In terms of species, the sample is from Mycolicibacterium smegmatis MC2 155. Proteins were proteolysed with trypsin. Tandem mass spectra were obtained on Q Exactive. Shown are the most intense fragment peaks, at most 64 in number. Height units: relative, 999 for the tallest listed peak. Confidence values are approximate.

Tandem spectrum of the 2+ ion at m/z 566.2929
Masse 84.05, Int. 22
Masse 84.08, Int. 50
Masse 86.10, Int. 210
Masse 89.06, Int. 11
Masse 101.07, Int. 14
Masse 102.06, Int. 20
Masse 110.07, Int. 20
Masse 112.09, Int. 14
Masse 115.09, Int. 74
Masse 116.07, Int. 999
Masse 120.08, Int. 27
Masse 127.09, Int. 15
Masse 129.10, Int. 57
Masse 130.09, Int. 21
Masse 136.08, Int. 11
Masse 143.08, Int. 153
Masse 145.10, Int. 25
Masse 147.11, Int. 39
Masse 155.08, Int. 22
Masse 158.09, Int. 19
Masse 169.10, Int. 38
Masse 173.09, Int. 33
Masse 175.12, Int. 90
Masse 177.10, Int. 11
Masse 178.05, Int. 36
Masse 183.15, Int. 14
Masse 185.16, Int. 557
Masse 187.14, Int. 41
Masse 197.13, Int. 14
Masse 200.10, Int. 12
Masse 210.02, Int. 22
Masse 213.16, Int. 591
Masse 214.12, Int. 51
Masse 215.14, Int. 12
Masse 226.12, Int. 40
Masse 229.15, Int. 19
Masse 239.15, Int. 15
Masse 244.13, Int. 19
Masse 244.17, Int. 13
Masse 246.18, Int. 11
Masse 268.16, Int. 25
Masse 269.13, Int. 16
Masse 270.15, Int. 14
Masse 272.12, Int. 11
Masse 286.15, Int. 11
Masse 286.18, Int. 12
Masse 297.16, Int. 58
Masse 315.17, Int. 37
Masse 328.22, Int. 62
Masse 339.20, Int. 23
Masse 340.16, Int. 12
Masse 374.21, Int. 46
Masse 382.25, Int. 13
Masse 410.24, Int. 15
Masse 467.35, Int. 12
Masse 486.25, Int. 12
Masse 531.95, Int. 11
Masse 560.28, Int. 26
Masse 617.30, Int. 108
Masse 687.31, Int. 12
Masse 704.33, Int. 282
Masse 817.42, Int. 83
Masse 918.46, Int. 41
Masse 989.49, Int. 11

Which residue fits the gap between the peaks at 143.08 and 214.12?
Peak-to-peak difference 71.04; matches alanine (A), residue mass 71.04.

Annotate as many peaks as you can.
175.12 (y1 +R), 374.21 (y3 +AQ), 560.28 (y5 +GE), 617.30 (y6 +G), 704.33 (y7 +S), 817.42 (y8 +L), 918.46 (y9 +T), 143.08 (b2 +AA), 214.12 (b3 +A), 315.17 (b4 +T), 158.09 (y1-NH3), 286.15 (y2-NH3), 486.25 (y10-H2O 2+), 297.16 (b4-H2O), 410.24 (b5-H2O), 115.09 (a2), 226.12 (int. AAT-H2O), 244.13 (int. AAT), 268.16 (int. ATL-H2O), 286.18 (int. ATL), 84.05 (Imm-E-H2O), 86.10 (Imm-L/I), 101.07 (Imm-Q), 102.06 (Imm-E), 112.09 (Imm-R-NH3)

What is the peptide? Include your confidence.
1) AAATLSGGEAQR (near certain)

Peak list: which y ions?
y1, y3, y5, y6, y7, y8 and y9.

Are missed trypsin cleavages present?
No.